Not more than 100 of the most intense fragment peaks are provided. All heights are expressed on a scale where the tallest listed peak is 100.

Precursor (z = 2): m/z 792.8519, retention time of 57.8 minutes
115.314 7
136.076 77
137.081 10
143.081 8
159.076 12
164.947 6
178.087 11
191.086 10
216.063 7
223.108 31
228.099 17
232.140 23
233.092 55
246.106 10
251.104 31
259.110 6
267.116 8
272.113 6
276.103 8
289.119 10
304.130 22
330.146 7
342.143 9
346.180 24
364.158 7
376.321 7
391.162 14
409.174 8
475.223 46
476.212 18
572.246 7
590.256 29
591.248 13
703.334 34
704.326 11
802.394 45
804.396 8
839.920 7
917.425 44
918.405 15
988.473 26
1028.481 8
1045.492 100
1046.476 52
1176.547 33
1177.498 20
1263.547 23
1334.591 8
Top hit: YSASMGADVLDENGR
Assignment confidence: 0.99
PTMs: none
Formula: C64H101N19O26S
Calculated mass: 1583.6886 Da
Error: +0.4 ppm
Matched intensity: 74%
Backbone bonds with an ion: 12 of 14
Source protein: Proline--tRNA ligase (proS, Q04MI4)
Position in protein: 455-469
Measured neutral mass: 1583.689 Da
Order taken from the database: Y1-S2, G14-R15
Interpreted peaks: 1045.49 y10, 136.08 imm Y, 233.09 b2-H2O, 475.22 y4, 802.39 y7, 917.43 y8, 703.33 y6, 1176.55 y11, 223.11 a2, 251.10 b2, 590.26 y5, 988.47 y9, 346.18 y3, 1263.55 y12, 232.14 y2, 304.13 b3-H2O, 228.10 int SAS-H2O, 391.16 b4-H2O, 159.08 int SA, 246.11 int SAS, 409.17 b4, 1334.59 y13, 1028.48 y10-NH3, 276.10 int SMG, 572.25 y5-H2O

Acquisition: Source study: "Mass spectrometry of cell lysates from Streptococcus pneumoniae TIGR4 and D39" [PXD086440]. Species listed for the study: Streptococcus pneumoniae TIGR4 and Streptococcus pneumoniae D39. Enzyme used for proteolysis: trypsin. These spectra were measured on Q Exactive HF.